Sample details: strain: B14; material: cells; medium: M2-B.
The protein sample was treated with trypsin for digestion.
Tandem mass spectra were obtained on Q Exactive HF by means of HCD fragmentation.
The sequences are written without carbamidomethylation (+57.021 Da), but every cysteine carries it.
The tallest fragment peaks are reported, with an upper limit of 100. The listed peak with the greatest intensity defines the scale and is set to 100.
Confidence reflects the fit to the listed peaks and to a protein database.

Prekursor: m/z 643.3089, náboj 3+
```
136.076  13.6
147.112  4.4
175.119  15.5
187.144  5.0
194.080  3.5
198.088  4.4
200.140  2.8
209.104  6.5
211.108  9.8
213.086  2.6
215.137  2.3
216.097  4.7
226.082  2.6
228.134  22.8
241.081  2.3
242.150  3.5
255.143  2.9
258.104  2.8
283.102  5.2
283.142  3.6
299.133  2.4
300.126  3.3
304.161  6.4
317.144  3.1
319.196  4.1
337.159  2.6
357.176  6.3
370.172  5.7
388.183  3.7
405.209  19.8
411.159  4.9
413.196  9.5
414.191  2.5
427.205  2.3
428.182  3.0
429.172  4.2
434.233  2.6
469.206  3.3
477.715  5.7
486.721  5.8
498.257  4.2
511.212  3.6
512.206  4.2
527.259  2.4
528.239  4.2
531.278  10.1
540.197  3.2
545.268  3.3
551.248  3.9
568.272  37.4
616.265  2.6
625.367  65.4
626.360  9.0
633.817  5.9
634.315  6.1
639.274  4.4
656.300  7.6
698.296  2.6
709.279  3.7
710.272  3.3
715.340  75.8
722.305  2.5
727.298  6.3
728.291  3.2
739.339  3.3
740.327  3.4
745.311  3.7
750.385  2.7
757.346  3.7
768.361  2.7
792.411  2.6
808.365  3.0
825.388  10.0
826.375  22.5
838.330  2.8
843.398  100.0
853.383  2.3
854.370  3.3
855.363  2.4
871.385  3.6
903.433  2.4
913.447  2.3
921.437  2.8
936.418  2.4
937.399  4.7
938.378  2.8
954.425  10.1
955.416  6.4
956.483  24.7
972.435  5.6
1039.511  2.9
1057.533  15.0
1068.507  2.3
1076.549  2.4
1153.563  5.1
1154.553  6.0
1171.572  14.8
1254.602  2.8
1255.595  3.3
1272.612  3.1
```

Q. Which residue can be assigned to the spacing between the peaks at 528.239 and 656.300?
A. gap=128.061; residue=glutamine (Q); residue mass=128.059

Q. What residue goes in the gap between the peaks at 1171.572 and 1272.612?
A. For a gap of 101.040, the match is threonine (T), with residue mass 101.048.

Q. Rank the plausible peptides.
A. VQEGNQTNTLQFYTER, probability 0.99

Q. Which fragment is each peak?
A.
136.076 Imm-Y
175.119 y1
187.144 TL-28 internal
198.088 TN-18 internal
200.140 a2
211.108 b2-17
215.137 TL internal
216.097 TN internal
228.134 b2
242.150 LQ internal
299.133 TNT-18 internal
304.161 y2
317.144 TNT internal
357.176 b3
388.183 y3-17
405.209 y3
413.196 y6-18(2+)
429.172 QEGN internal
511.212 b5-17
528.239 b5
551.248 y4-17
568.272 y4
639.274 b6-17
656.300 b6
715.340 y5
739.339 b7-18
740.327 b7-17
757.346 b7
825.388 y6-18
826.375 y6-17
843.398 y6
853.383 b8-18
854.370 b8-17
871.385 b8
954.425 b9-18
955.416 b9-17
956.483 y7
972.435 b9
1039.511 y8-18
1057.533 y8
1153.563 y9-18
1154.553 y9-17
1171.572 y9
1254.602 y10-18
1255.595 y10-17
1272.612 y10

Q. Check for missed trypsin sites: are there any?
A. Zero.

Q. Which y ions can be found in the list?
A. y1, y2, y3, y4, y5, y6, y7, y8, y9 and y10.